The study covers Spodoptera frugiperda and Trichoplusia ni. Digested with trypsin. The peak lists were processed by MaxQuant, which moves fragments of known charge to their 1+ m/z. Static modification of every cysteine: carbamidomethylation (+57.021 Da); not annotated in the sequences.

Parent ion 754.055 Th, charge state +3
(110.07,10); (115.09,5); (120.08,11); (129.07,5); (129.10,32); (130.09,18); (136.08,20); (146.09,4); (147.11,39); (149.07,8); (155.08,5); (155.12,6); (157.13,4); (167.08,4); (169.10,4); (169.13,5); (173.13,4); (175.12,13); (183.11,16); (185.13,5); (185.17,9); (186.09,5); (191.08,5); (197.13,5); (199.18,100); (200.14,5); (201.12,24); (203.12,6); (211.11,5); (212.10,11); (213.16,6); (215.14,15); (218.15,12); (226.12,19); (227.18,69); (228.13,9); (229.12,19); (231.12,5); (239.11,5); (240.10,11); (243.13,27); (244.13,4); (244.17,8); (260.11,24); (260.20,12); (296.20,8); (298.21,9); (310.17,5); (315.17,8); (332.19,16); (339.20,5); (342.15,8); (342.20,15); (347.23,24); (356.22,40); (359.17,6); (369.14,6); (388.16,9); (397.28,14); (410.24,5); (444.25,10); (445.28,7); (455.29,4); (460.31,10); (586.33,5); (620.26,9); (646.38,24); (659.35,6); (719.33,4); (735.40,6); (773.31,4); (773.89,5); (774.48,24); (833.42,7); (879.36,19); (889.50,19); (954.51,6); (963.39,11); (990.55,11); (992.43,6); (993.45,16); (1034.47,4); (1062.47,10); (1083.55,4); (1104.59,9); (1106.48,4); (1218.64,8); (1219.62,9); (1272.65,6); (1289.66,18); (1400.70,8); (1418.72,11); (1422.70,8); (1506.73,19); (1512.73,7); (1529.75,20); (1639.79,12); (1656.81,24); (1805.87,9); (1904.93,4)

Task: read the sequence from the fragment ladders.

Precursor record: m/z 754.055 | charge 3+ | neutral mass 2259.143 Da.

Reading the y ions from the C-terminus, with water plus a proton (19.018) as the start:
y1 147.11: +128.09 = K
y2 260.20: +113.09 = L/I
y3 347.23: +87.03 = S
y4 460.31: +113.08 = L/I
y(n) 646.38: +186.07 = possibly W, or A + D, or E + G
y(n) 774.48: +128.10 = K
y(n) 889.50: +115.02 = a gap consistent with D
y(n) 990.55: +101.05 = T
y(n) 1104.59: +114.04 = N
y(n) 1218.64: +114.05 = N
y(n) 1289.66: +71.02 = A
y(n) 1418.72: +129.06 = E
y(n) 1805.87: +387.15 = an unread stretch
y(n) 1904.93: +99.06 = V
Between the last y ion and the whole peptide (MH+): 355.22 = an unread stretch

b fragments, read from the N-terminus, starting with one proton (1.007):
b2 227.18: +226.17 = a gap consistent with L/I + L/I
b3 356.22: +129.04 = E
b4 455.29: +99.07 = V
b5 586.33: +131.04 = M

Joining the ladders at b 586.33 and y 1418.72: 256.11 = a gap consistent with Q + Q

The steps fix [gap 226.17]EVM[gap 256.11]EANNT[gap 115.02]K[gap 186.07]LSLK, where a mass stands for residues that they leave open. Any L could be I.

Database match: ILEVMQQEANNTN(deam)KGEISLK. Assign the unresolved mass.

IL accounts for the 226.17 gap (calc. 226.168).
QQ accounts for the 256.11 gap (calc. 256.117).
N(deam) accounts for the 115.02 gap (calc. 115.027).
GE accounts for the 186.07 gap (calc. 186.064).
The peptide's calculated mass is 2259.142 Da.

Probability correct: 0.99
Fragment annotation:
199.18,a2
227.18,b2
356.22,b3
147.11,y1
129.10,y1-H2O
243.13,LE internal
1656.81,y15-H2O
347.23,y3
646.38,y6
774.48,y7
260.11,MQ internal
201.12,IS internal
1529.75,y14-NH3
889.50,y8
229.12,EV internal
130.09,y1-NH3
1289.66,y12
183.11,IS-H2O internal
215.14,LE-CO internal
342.20,LEV internal
260.20,y2
1418.72,y13
990.55,y9
460.31,y4
1104.59,y10
1805.87,y16
388.16,MQQ internal
315.17,KGE internal
1400.70,y13-H2O
1218.64,y11
203.12,VM-CO internal
1272.65,y12-NH3
359.17,VMQ internal
586.33,b5
186.09,AN internal
231.12,VM internal
211.11,EV-H2O internal
773.89,y14^2
173.13,IS-CO internal
455.29,b4
1904.93,y17